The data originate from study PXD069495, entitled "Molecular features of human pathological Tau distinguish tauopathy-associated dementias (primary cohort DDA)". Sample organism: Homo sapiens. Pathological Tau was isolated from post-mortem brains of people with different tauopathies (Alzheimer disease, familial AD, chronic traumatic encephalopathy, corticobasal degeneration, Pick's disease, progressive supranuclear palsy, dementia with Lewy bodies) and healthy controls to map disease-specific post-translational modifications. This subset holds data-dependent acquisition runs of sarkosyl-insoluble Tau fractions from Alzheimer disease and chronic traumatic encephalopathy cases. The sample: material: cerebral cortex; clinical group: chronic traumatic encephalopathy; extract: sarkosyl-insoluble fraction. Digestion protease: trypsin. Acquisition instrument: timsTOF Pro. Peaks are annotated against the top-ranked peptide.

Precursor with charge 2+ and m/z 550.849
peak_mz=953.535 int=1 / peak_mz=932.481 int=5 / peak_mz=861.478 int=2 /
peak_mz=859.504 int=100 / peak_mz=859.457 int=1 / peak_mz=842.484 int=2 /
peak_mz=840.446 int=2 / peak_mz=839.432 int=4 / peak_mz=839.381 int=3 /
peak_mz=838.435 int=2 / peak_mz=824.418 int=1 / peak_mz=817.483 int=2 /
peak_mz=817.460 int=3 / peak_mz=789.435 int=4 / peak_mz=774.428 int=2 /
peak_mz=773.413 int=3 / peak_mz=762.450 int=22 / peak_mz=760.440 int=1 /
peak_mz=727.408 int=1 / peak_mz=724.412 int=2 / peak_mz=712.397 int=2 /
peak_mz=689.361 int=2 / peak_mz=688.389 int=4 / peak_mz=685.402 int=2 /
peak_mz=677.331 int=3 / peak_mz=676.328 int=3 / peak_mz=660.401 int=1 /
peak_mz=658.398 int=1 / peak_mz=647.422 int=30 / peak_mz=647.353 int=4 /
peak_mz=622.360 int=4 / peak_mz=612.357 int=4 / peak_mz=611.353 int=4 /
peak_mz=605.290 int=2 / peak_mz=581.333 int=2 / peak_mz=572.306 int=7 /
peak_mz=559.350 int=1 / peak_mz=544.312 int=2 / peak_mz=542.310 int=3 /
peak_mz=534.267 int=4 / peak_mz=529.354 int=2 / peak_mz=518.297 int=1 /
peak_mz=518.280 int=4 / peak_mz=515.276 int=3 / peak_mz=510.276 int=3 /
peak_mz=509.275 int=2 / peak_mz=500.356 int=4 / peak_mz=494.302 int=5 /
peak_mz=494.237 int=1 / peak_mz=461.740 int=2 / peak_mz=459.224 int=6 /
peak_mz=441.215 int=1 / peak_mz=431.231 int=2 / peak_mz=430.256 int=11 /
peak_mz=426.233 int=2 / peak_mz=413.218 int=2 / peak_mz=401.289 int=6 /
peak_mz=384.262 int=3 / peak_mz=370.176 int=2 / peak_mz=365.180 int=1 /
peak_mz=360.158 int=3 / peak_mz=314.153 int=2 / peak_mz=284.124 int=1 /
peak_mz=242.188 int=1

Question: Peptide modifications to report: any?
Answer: Modifications to report: none.

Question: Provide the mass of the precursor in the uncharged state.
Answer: 1099.683 Da, from (m/z − 1.00728) × 2.

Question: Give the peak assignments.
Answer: y3 401.289; y4 500.356; y5 647.422; y6 762.450; y7 859.504; y7²⁺ 430.256; y8²⁺ 494.302; b2 242.188; y3-NH3 384.262; y7-NH3 842.484; int PDF 360.158; int PDFV 459.224; int PDFVL 572.306

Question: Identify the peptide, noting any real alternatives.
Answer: LKPDFVLIR 99%

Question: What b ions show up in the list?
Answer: b2.

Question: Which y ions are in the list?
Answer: y3, y4, y5, y6, y7 and y8.